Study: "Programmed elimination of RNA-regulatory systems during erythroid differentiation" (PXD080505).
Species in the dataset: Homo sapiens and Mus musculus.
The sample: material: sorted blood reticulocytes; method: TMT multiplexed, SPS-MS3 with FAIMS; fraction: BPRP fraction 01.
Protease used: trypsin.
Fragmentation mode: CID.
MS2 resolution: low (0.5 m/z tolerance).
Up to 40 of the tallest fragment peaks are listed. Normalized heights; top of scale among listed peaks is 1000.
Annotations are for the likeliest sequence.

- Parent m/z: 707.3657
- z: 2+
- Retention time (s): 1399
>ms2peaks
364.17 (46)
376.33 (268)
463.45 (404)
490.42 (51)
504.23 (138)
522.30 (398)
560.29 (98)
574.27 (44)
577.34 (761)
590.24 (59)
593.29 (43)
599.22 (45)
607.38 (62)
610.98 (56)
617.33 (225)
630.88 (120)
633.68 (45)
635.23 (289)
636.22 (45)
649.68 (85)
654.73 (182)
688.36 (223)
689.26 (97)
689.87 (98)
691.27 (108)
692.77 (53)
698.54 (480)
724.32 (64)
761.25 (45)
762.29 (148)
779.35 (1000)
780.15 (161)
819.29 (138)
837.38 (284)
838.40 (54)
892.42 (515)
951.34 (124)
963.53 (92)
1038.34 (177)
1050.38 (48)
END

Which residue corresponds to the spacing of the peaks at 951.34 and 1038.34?
Spacing 87.00 -> serine (S), residue mass 87.03.

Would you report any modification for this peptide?
Yes, list a TMT 6/10/11-plex tag on K11.

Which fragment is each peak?
364.17: b3
376.33: y1
463.45: y2
504.23: b5-H2O
522.30: b5
560.29: y3-NH3
574.27: y9-H2O^2
577.34: y3
607.38: a6
617.33: b6-H2O
635.23: b6
636.22: b6 M+1
688.36: b7-H2O
689.26: b7-H2O M+1
691.27: y4-NH3
698.54: parent-H2O^2
762.29: y5-NH3
779.35: y5
780.15: y5 M+1
819.29: b8-H2O
837.38: b8
838.40: b8 M+1
892.42: y6
951.34: b9
963.53: y7
1038.34: b10
1050.38: y8

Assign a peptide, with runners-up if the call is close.
  FTDSAIAMNSK[TMT6plex] (prob. 0.99)

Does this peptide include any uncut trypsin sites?
No, none.

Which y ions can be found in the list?
y1, y2, y3, y5, y6, y7 and y8.

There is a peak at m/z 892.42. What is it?
Ion: y6. m/z: 892.42. Corresponds to the last 6 residues (IAMNSK), charge 1+.